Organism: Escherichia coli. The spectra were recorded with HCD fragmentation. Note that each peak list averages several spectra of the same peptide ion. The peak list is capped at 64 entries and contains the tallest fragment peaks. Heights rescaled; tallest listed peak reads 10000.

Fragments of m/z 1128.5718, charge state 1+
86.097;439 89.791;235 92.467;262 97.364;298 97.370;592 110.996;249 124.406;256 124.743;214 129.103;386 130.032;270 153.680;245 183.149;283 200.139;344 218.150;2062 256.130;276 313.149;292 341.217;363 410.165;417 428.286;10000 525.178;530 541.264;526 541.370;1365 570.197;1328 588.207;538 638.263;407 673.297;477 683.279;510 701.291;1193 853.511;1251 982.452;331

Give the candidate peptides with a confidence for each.
C[Carbamidomethyl]DGPSALPLAK
ID confidence: 99%
Runners-up: none found

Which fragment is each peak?
86.097 imm. L/I; 129.103 y1-H2O; 200.139 y2-H2O; 218.150 y2; 256.130 internal PSA; 313.149 internal GPSA; 428.286 y4; 541.370 y5; 570.197 b6-H2O; 588.207 b6; 673.297 a7; 683.279 b7-H2O; 701.291 b7; 853.511 y9